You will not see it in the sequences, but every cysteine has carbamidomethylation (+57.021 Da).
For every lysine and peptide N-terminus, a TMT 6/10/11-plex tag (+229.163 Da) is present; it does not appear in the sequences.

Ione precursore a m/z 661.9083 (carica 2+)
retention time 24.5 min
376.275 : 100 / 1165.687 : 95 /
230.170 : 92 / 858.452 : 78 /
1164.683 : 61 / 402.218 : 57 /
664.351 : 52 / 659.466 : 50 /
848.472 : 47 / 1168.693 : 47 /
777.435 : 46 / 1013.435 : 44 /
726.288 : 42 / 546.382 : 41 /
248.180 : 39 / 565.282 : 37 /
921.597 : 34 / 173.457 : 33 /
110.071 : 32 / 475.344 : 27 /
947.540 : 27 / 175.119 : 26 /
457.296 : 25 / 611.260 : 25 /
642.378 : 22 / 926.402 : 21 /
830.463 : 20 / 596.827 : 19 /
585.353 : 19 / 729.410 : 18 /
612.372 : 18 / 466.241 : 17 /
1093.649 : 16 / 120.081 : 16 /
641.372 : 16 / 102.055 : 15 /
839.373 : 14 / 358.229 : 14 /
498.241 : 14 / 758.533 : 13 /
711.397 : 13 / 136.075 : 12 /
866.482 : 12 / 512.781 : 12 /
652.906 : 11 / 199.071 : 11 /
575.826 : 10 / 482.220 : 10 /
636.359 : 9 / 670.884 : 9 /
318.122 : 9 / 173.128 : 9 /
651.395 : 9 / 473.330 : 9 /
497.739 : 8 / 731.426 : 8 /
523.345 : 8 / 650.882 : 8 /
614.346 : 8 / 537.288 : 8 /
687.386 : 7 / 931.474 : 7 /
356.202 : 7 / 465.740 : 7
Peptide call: GDYVLAVK
P(correct): 0.99
Modifications: only the fixed ones; Chemical formula: C56[13C]8H105N11[15N]2O16; Mass error: +0.7 ppm; Intensity explained: 41%; Cleavages seen: 6 of 7; Protein: Filamin-B (FLNB, O75369); Location: 2579-2586; Organism: Homo sapiens; Residues whose order the peaks leave open: G1-D2
Fragment annotation:
mz,ion
136.075,immonium Y
230.170,cleaved tag
376.275,y1
402.218,b2
475.344,y2
537.288,a3
546.382,y3
565.282,b3
636.359,a4
652.906,p-H2O^2
659.466,y4
664.351,b4
758.533,y5
777.435,b5
830.463,b6-H2O
848.472,b6
921.597,y6
947.540,b7
Probable co-eluting peptide: QVQGSEISSIDEFCR [z=3] - y1 175.119, b2 457.296, y3 482.220, b3 585.353, y4 611.260, b4 642.378, y5 726.288, b5 729.410, y6 839.373, b6 858.452, y7 926.402, y8 1013.435

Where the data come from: Sampled organism(s): Homo sapiens. The sample: material: sperm from semen; clinical group: normal. Peptides were generated by digestion with trypsin. Fragmentation by HCD; spectra measured on Orbitrap Fusion.